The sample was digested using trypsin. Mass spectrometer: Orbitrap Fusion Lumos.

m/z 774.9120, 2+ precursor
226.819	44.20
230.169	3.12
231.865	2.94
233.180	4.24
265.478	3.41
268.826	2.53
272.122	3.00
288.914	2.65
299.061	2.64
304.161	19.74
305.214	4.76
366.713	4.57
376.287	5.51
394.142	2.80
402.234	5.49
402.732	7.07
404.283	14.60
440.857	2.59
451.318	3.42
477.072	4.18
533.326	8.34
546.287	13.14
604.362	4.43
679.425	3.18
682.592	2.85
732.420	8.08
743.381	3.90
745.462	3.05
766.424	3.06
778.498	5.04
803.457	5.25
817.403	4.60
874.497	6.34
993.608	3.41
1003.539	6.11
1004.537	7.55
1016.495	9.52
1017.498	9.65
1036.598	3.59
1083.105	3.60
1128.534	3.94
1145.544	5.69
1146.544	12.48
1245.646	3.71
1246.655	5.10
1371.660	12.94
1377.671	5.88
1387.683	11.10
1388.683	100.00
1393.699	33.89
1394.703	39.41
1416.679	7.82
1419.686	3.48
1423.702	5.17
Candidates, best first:
1. [TMTpro]-VQ[Deamidated]AQAAELEER, probability 99%
Mods: a TMTpro tag on the N-terminus and deamidation on Q2; Elemental formula: C59[13C]7H110N16[15N]2O24; Mass error: -1.4 ppm; Explained intensity: 27%; From protein: Small ribosomal subunit protein uS5 (rpsE, Q6MJ29); Protein's organism: Bdellovibrio bacteriovorus
Peak assignments:
304.161: y(2) +ER
546.287: y(4) +LE
817.403: y(7) +AAE
1016.495: y(9) +AQ
1145.544: y(10) +Q[Deamidated]
404.283: b(1) +[TMTpro]-V
533.326: b(2) +Q[Deamidated]
604.362: b(3) +A
732.420: b(4) +Q
803.457: b(5) +A
874.497: b(6) +A
1003.539: b(7) +E
376.287: a(1)
272.122: AAE internal
305.214: cleaved tag
1004.537: b(7) M+1
1017.498: y(9) M+1